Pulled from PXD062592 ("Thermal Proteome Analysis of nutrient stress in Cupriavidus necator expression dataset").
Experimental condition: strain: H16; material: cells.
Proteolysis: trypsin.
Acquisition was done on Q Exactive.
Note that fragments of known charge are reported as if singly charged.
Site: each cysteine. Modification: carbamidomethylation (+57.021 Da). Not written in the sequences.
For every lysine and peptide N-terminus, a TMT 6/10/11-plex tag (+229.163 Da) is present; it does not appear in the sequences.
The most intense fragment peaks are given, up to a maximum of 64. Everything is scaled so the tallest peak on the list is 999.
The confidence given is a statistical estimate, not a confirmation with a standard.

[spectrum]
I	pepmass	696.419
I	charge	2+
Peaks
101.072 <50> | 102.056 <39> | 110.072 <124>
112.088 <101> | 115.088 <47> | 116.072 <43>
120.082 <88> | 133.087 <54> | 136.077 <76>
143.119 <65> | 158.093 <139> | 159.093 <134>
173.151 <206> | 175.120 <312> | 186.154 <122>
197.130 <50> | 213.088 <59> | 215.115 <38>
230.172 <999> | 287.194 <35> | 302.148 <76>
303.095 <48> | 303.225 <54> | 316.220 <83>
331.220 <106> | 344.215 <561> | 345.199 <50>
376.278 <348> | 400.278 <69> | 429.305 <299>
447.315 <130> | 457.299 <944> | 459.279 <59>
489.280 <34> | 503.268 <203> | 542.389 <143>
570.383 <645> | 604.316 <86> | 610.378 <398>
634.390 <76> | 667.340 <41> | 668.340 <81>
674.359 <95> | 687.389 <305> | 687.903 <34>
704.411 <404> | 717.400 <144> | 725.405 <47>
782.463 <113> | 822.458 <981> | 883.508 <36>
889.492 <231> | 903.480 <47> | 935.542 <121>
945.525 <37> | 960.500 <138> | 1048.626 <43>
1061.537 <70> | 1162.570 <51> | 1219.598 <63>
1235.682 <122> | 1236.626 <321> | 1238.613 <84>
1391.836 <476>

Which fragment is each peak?
376.278 → y1
447.315 → y2
610.378 → y3
725.405 → y4
822.458 → y5
935.542 → y6
1048.626 → y7
344.215 → b1
457.299 → b2
570.383 → b3
782.463 → b5
945.525 → b6
316.220 → a1
429.305 → a2
542.389 → a3
687.903 → prec-17(2+)
1391.836 → prec
213.088 → int PD
136.077 → imm Y
230.172 → cleaved tag

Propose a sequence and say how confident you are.
NLIPDYAK [0.99]

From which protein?
Alkyl hydroperoxide reductase AhpD (ahpD, Q0KBM7), residues 9 to 16.

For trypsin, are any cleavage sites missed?
No missed cleavages.

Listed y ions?
y1, y2, y3, y4, y5, y6 and y7.

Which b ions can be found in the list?
b1, b2, b3, b5 and b6.